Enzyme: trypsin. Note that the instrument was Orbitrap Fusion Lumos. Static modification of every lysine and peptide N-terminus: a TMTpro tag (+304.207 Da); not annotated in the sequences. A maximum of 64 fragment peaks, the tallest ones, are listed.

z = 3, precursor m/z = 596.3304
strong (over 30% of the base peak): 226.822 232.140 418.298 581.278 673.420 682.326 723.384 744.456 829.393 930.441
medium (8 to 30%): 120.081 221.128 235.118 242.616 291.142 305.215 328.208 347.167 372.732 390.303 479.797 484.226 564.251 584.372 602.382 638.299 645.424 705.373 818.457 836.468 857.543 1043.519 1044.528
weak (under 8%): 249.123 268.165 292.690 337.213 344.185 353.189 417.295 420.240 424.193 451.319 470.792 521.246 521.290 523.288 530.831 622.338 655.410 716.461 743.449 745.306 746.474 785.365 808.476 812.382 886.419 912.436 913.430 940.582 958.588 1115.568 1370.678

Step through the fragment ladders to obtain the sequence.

Given a precursor m/z of 596.3304 and a charge of 3+, the neutral mass equals 1785.969 Da.

The y series is read from the C-terminus and starts from water plus a proton (19.018):
y2 232.140: +213.122 = a gap (could be G + R, or N + V, in either order)
y3 347.167: +115.027 = D
y4 484.226: +137.059 = H
y5 581.278: +97.052 = P
y6 682.326: +101.048 = T
y7 829.393: +147.067 = F
y8 930.441: +101.048 = T
y9 1043.519: +113.078 = L/I
Subtracting the last y ion from MH+: 743.46 = a gap, left open

From the N-terminus, the b series, with one proton (1.007) as its origin:
b1 418.298: +417.291 = L/I with the terminal +304.21
b3 602.382: +184.084 = a gap (could be P + S, in either order)
b4 673.420: +71.038 = A
b5 744.456: +71.036 = A
b6 857.543: +113.087 = L/I
b7 958.588: +101.045 = T

That gives L[184.084]AALTFTPHD[213.122]; these steps do not settle the rest. Read L as L or I.

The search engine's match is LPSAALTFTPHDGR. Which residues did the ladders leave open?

Gap 184.084 -> PS (184.085)
Gap 213.122 -> GR (213.123)
Peptide mass: 1785.970 Da (calculated).

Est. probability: 0.99
Fragment ions: y2 (232.140), y3 (347.167), y4 (484.226), y4++ (242.616), y5 (581.278), y5++ (291.142), y6 (682.326), y7 (829.393), y8 (930.441), y9 (1043.519), b1 (418.298), b3 (602.382), b4 (673.420), b5 (744.456), b6 (857.543), b7 (958.588), y5-NH3 (564.251), y8-H2O (912.436), b3-H2O (584.372), b4-H2O (655.410), b7-H2O (940.582), a1 (390.303), a4 (645.424), a5 (716.461), internal TF-CO (221.128), internal PH (235.118), internal TF (249.123), Imm-F (120.081), cleaved tag (305.215), y9 isotope (1044.528)